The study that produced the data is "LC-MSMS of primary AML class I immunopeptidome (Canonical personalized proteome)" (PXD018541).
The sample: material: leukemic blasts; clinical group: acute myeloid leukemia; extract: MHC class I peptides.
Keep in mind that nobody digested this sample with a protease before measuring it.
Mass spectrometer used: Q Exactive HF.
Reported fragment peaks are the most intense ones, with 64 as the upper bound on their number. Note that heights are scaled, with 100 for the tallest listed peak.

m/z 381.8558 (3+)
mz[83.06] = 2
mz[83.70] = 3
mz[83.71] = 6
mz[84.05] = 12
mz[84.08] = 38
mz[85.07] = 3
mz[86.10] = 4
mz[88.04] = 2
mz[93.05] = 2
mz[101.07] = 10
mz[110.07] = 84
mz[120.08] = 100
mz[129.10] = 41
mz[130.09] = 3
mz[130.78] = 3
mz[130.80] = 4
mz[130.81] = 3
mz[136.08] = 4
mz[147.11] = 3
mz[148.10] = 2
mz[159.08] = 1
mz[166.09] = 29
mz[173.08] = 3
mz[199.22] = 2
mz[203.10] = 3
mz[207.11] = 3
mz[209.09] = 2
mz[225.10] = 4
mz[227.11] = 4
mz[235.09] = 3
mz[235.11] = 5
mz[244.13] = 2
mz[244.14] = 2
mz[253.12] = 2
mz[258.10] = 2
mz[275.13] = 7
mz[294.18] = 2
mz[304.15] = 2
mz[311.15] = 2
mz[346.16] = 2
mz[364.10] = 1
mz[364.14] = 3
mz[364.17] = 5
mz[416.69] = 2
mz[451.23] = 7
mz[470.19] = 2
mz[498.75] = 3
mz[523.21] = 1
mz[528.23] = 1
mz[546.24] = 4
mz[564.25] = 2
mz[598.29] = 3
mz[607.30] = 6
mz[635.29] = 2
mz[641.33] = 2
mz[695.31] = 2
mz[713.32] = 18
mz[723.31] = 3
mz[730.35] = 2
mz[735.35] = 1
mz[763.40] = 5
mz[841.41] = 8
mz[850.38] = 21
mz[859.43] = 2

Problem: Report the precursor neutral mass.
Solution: Evaluating 3 × (m/z − 1.00728) gives 1142.546 Da.

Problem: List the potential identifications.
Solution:
- HSRPEQDKF (prob. 99%)

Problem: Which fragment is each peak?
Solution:
y1 +F 166.09
y2 +K 294.18
b2 +HS 225.10
b5 +RPE 607.30
b5++ 304.15
b6 +Q 735.35
b7 +D 850.38
y7-H2O++ 451.23
b3-NH3 364.17
b7-H2O++ 416.69
int(DK) 244.13
int(SR) 244.14
int(PEQD) 470.19
Imm-E-H2O 84.05
Imm-K-NH3 84.08
Imm-D 88.04
Imm-Q 101.07
Imm-H 110.07
Imm-F 120.08

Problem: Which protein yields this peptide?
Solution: Dynactin subunit 2 (DCTN2, Q13561), residues 210 to 218.